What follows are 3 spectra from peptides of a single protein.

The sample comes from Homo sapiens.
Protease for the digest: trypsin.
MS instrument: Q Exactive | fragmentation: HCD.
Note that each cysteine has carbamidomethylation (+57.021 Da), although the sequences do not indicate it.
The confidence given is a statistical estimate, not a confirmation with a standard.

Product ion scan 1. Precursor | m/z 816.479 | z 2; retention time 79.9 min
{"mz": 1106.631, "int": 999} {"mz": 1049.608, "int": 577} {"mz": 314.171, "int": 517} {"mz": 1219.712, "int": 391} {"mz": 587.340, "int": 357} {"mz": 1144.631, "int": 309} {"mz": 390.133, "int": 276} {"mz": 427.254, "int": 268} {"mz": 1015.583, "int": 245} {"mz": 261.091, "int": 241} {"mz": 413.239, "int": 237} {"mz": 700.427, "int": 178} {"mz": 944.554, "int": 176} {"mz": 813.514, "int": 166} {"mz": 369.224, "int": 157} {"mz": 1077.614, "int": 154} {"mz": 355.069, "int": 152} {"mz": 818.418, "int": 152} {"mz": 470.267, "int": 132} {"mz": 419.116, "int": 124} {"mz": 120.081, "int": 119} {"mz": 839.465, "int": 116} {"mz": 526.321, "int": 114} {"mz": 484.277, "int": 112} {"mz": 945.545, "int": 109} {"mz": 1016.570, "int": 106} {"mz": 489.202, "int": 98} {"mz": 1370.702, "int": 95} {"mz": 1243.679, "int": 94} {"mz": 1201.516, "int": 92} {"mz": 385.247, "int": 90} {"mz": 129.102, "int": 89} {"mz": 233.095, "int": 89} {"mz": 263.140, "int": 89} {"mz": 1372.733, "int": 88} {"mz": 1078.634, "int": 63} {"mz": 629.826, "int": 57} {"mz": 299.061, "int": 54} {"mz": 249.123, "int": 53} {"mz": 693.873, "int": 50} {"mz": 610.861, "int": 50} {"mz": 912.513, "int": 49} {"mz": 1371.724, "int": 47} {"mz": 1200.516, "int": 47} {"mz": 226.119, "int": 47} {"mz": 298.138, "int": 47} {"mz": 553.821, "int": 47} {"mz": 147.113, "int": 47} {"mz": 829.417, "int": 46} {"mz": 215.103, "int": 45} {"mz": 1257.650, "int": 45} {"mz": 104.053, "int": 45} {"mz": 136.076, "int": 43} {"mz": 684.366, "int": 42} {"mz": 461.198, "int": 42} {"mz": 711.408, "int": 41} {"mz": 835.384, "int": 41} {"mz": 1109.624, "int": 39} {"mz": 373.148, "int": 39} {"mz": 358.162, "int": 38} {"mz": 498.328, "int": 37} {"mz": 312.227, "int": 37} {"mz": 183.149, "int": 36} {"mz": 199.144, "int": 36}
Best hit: VDVVLGPIQLQTPPR (0.99)
Fragment annotation:
{"mz": 1106.631, "int": 999}(y10) {"mz": 1049.608, "int": 577}(y9) {"mz": 314.171, "int": 517}(b3) {"mz": 1219.712, "int": 391}(y11) {"mz": 587.340, "int": 357}(none) {"mz": 1144.631, "int": 309}(none) {"mz": 390.133, "int": 276}(none) {"mz": 427.254, "int": 268}(int(DVVL)) {"mz": 1015.583, "int": 245}(none) {"mz": 261.091, "int": 241}(none) {"mz": 413.239, "int": 237}(b4) {"mz": 700.427, "int": 178}(y13-H2O 2+) {"mz": 944.554, "int": 176}(none) {"mz": 813.514, "int": 166}(none) {"mz": 369.224, "int": 157}(y3) {"mz": 1077.614, "int": 154}(none) {"mz": 355.069, "int": 152}(none) {"mz": 818.418, "int": 152}(none) {"mz": 470.267, "int": 132}(y4) {"mz": 419.116, "int": 124}(none) {"mz": 120.081, "int": 119}(none) {"mz": 839.465, "int": 116}(y7) {"mz": 526.321, "int": 114}(b5) {"mz": 484.277, "int": 112}(none) {"mz": 945.545, "int": 109}(none) {"mz": 1016.570, "int": 106}(none) {"mz": 489.202, "int": 98}(none) {"mz": 1370.702, "int": 95}(none) {"mz": 1243.679, "int": 94}(none) {"mz": 1201.516, "int": 92}(none) {"mz": 385.247, "int": 90}(a4) {"mz": 129.102, "int": 89}(none) {"mz": 233.095, "int": 89}(none) {"mz": 263.140, "int": 89}(none) {"mz": 1372.733, "int": 88}(none) {"mz": 1078.634, "int": 63}(none) {"mz": 629.826, "int": 57}(none) {"mz": 299.061, "int": 54}(none) {"mz": 249.123, "int": 53}(none) {"mz": 693.873, "int": 50}(none) {"mz": 610.861, "int": 50}(none) {"mz": 912.513, "int": 49}(none) {"mz": 1371.724, "int": 47}(none) {"mz": 1200.516, "int": 47}(none) {"mz": 226.119, "int": 47}(none) {"mz": 298.138, "int": 47}(none) {"mz": 553.821, "int": 47}(y10 2+) {"mz": 147.113, "int": 47}(none) {"mz": 829.417, "int": 46}(none) {"mz": 215.103, "int": 45}(b2) {"mz": 1257.650, "int": 45}(none) {"mz": 104.053, "int": 45}(none) {"mz": 136.076, "int": 43}(none) {"mz": 684.366, "int": 42}(none) {"mz": 461.198, "int": 42}(none) {"mz": 711.408, "int": 41}(y6) {"mz": 835.384, "int": 41}(none) {"mz": 1109.624, "int": 39}(none) {"mz": 373.148, "int": 39}(none) {"mz": 358.162, "int": 38}(none) {"mz": 498.328, "int": 37}(a5) {"mz": 312.227, "int": 37}(int(VVL)) {"mz": 183.149, "int": 36}(none) {"mz": 199.144, "int": 36}(int(VV))
Probable second peptide in the scan: MEEVEAMLLPETLK, 2+, precursor 816.92. Ions: y1 at 147.113, b2 at 261.091, b3 at 390.133, b4 at 489.202, y5 at 587.340, y9 at 1015.583, y10 at 1144.631, y12 at 1372.733

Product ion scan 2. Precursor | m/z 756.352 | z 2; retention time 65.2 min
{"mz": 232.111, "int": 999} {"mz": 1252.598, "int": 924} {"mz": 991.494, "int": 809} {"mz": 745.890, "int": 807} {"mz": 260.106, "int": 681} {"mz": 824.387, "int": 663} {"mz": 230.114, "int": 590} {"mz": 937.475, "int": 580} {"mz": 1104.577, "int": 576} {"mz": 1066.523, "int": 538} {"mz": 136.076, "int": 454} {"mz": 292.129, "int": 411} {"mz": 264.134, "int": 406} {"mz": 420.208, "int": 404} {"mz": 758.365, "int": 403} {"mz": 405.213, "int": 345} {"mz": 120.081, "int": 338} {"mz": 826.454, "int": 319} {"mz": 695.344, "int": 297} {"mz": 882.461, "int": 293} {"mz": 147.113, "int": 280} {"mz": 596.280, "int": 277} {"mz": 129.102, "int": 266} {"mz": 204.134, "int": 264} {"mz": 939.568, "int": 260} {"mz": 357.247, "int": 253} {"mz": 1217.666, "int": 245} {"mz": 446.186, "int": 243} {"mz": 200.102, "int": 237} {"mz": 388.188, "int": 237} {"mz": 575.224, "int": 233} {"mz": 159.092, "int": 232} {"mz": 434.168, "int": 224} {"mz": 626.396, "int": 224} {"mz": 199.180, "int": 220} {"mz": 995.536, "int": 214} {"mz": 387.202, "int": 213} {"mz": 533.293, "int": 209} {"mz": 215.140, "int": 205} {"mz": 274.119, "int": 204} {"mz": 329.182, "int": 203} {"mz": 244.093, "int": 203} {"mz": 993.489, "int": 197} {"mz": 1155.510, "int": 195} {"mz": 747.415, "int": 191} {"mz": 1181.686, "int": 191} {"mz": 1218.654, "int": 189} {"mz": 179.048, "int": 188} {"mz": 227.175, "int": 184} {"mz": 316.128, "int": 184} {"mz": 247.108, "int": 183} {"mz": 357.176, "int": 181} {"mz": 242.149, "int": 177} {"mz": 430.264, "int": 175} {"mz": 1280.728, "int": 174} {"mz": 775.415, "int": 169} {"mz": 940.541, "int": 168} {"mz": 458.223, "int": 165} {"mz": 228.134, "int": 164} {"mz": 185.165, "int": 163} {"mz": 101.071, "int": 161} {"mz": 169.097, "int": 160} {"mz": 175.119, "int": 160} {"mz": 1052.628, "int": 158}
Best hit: CVWEIEVNSGYR (0.99)
Fragment annotation:
{"mz": 232.111, "int": 999}(a2) {"mz": 1252.598, "int": 924}(y10) {"mz": 991.494, "int": 809}(none) {"mz": 745.890, "int": 807}(none) {"mz": 260.106, "int": 681}(b2) {"mz": 824.387, "int": 663}(y7) {"mz": 230.114, "int": 590}(none) {"mz": 937.475, "int": 580}(y8) {"mz": 1104.577, "int": 576}(none) {"mz": 1066.523, "int": 538}(y9) {"mz": 136.076, "int": 454}(imm. Y) {"mz": 292.129, "int": 411}(none) {"mz": 264.134, "int": 406}(none) {"mz": 420.208, "int": 404}(none) {"mz": 758.365, "int": 403}(none) {"mz": 405.213, "int": 345}(none) {"mz": 120.081, "int": 338}(none) {"mz": 826.454, "int": 319}(none) {"mz": 695.344, "int": 297}(y6) {"mz": 882.461, "int": 293}(none) {"mz": 147.113, "int": 280}(none) {"mz": 596.280, "int": 277}(y5) {"mz": 129.102, "int": 266}(none) {"mz": 204.134, "int": 264}(none) {"mz": 939.568, "int": 260}(none) {"mz": 357.247, "int": 253}(none) {"mz": 1217.666, "int": 245}(none) {"mz": 446.186, "int": 243}(b3) {"mz": 200.102, "int": 237}(none) {"mz": 388.188, "int": 237}(none) {"mz": 575.224, "int": 233}(b4) {"mz": 159.092, "int": 232}(imm. W) {"mz": 434.168, "int": 224}(none) {"mz": 626.396, "int": 224}(none) {"mz": 199.180, "int": 220}(none) {"mz": 995.536, "int": 214}(none) {"mz": 387.202, "int": 213}(none) {"mz": 533.293, "int": 209}(none) {"mz": 215.140, "int": 205}(none) {"mz": 274.119, "int": 204}(none) {"mz": 329.182, "int": 203}(none) {"mz": 244.093, "int": 203}(none) {"mz": 993.489, "int": 197}(none) {"mz": 1155.510, "int": 195}(none) {"mz": 747.415, "int": 191}(none) {"mz": 1181.686, "int": 191}(none) {"mz": 1218.654, "int": 189}(none) {"mz": 179.048, "int": 188}(none) {"mz": 227.175, "int": 184}(none) {"mz": 316.128, "int": 184}(none) {"mz": 247.108, "int": 183}(none) {"mz": 357.176, "int": 181}(none) {"mz": 242.149, "int": 177}(none) {"mz": 430.264, "int": 175}(none) {"mz": 1280.728, "int": 174}(none) {"mz": 775.415, "int": 169}(none) {"mz": 940.541, "int": 168}(none) {"mz": 458.223, "int": 165}(none) {"mz": 228.134, "int": 164}(none) {"mz": 185.165, "int": 163}(none) {"mz": 101.071, "int": 161}(none) {"mz": 169.097, "int": 160}(none) {"mz": 175.119, "int": 160}(y1) {"mz": 1052.628, "int": 158}(none)

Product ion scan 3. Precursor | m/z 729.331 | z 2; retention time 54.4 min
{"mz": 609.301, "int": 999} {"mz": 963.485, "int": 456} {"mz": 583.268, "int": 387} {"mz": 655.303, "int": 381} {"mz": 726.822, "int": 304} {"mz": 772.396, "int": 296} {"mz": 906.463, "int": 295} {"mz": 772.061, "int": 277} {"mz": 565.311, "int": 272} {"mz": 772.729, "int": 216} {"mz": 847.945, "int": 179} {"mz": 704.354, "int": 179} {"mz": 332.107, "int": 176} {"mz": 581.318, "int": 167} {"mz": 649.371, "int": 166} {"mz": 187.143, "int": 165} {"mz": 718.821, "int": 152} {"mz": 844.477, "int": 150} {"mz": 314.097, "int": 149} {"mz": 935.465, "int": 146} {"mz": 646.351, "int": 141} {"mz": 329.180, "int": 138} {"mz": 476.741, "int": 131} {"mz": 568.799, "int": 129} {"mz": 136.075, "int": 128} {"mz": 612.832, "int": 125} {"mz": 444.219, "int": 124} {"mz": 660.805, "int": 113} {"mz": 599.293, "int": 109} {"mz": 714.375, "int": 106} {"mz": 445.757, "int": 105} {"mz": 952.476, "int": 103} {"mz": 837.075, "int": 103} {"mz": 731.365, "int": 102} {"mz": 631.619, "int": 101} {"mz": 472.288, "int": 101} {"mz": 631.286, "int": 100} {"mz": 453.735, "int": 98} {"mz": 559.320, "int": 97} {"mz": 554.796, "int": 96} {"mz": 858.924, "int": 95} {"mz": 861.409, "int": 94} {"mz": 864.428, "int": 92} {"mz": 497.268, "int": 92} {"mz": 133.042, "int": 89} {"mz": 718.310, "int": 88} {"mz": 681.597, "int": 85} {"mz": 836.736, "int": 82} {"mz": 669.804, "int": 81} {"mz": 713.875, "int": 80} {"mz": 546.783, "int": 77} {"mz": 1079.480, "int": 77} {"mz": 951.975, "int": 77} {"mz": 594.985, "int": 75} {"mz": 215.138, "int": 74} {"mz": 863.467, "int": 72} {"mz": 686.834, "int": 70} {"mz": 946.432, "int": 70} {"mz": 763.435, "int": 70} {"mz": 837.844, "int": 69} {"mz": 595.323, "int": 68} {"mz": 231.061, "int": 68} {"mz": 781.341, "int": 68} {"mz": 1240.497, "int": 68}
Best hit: DDTYGPYSSPSLR (0.99)
Fragment annotation:
{"mz": 609.301, "int": 999}(none) {"mz": 963.485, "int": 456}(y9) {"mz": 583.268, "int": 387}(none) {"mz": 655.303, "int": 381}(none) {"mz": 726.822, "int": 304}(none) {"mz": 772.396, "int": 296}(none) {"mz": 906.463, "int": 295}(y8) {"mz": 772.061, "int": 277}(none) {"mz": 565.311, "int": 272}(none) {"mz": 772.729, "int": 216}(none) {"mz": 847.945, "int": 179}(none) {"mz": 704.354, "int": 179}(none) {"mz": 332.107, "int": 176}(b3) {"mz": 581.318, "int": 167}(none) {"mz": 649.371, "int": 166}(none) {"mz": 187.143, "int": 165}(none) {"mz": 718.821, "int": 152}(none) {"mz": 844.477, "int": 150}(none) {"mz": 314.097, "int": 149}(b3-H2O) {"mz": 935.465, "int": 146}(none) {"mz": 646.351, "int": 141}(y6) {"mz": 329.180, "int": 138}(none) {"mz": 476.741, "int": 131}(none) {"mz": 568.799, "int": 129}(none) {"mz": 136.075, "int": 128}(imm. Y) {"mz": 612.832, "int": 125}(none) {"mz": 444.219, "int": 124}(none) {"mz": 660.805, "int": 113}(none) {"mz": 599.293, "int": 109}(none) {"mz": 714.375, "int": 106}(none) {"mz": 445.757, "int": 105}(none) {"mz": 952.476, "int": 103}(none) {"mz": 837.075, "int": 103}(none) {"mz": 731.365, "int": 102}(none) {"mz": 631.619, "int": 101}(none) {"mz": 472.288, "int": 101}(y4) {"mz": 631.286, "int": 100}(none) {"mz": 453.735, "int": 98}(y8 2+) {"mz": 559.320, "int": 97}(y5) {"mz": 554.796, "int": 96}(none) {"mz": 858.924, "int": 95}(none) {"mz": 861.409, "int": 94}(none) {"mz": 864.428, "int": 92}(none) {"mz": 497.268, "int": 92}(none) {"mz": 133.042, "int": 89}(none) {"mz": 718.310, "int": 88}(none) {"mz": 681.597, "int": 85}(none) {"mz": 836.736, "int": 82}(none) {"mz": 669.804, "int": 81}(none) {"mz": 713.875, "int": 80}(none) {"mz": 546.783, "int": 77}(none) {"mz": 1079.480, "int": 77}(none) {"mz": 951.975, "int": 77}(none) {"mz": 594.985, "int": 75}(none) {"mz": 215.138, "int": 74}(none) {"mz": 863.467, "int": 72}(none) {"mz": 686.834, "int": 70}(none) {"mz": 946.432, "int": 70}(none) {"mz": 763.435, "int": 70}(none) {"mz": 837.844, "int": 69}(none) {"mz": 595.323, "int": 68}(none) {"mz": 231.061, "int": 68}(b2) {"mz": 781.341, "int": 68}(none) {"mz": 1240.497, "int": 68}(none)

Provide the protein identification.
Scavenger receptor cysteine-rich domain-containing protein DMBT1 (DMBT1, Q9UGM3).